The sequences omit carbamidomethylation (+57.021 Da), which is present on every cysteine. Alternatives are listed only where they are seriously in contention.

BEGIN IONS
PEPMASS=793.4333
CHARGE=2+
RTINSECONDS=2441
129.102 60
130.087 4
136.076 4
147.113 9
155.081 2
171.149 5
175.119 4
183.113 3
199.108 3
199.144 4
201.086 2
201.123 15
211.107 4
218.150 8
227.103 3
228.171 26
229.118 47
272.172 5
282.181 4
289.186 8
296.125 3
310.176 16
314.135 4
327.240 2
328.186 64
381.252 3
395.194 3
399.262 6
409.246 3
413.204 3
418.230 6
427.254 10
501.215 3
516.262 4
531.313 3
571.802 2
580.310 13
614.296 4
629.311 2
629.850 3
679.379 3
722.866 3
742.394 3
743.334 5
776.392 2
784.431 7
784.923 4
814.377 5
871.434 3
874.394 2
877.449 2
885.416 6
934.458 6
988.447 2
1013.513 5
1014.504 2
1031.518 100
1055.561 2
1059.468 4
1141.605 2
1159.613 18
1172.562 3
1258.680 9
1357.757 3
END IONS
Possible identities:
1) EVVVKPGTNMIEAAK (99%)
Formula: C69H120N18O22S
Calculated monoisotopic mass: 1584.8545 Da
Intensity explained: 86%
Bond coverage: 12 of 14
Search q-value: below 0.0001
Neutral mass: 1584.852 Da
Residues whose order the peaks leave open: E1-V2, N9-M10
Peak labels: y1-H2O = 129.10; y1-NH3 = 130.09; y1 = 147.11; internal-PG = 155.08; internal-VV-CO = 171.15; internal-VV = 199.14; internal-EA = 201.09; a2 = 201.12; b2-H2O = 211.11; y2 = 218.15; internal-VK = 228.17; b2 = 229.12; y3 = 289.19; b3-H2O = 310.18; internal-VVK = 327.24; b3 = 328.19; a4 = 399.26; b4-H2O = 409.25; y4 = 418.23; b4 = 427.25; internal-PGTNM = 501.22; y10++ = 516.26; y5 = 531.31; y11-NH3++ = 571.80; y11++ = 580.31; internal-PGTNMI = 614.30; y12++ = 629.85; y13++ = 679.38; y7 = 776.39; parent-H2O++ = 784.43; parent-NH3++ = 784.92; y8 = 877.45; y9 = 934.46; y10-H2O = 1013.51; y10 = 1031.52; b10 = 1055.56; y11-H2O = 1141.61; y11 = 1159.61; y12 = 1258.68; y13 = 1357.76

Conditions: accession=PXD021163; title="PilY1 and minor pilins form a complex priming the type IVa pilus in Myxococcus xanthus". Source organism: Myxococcus xanthus DK 1622. Sample details: strain: DK1622 derivative. The peptides result from digestion with trypsin. The mass spectrometer was Q Exactive.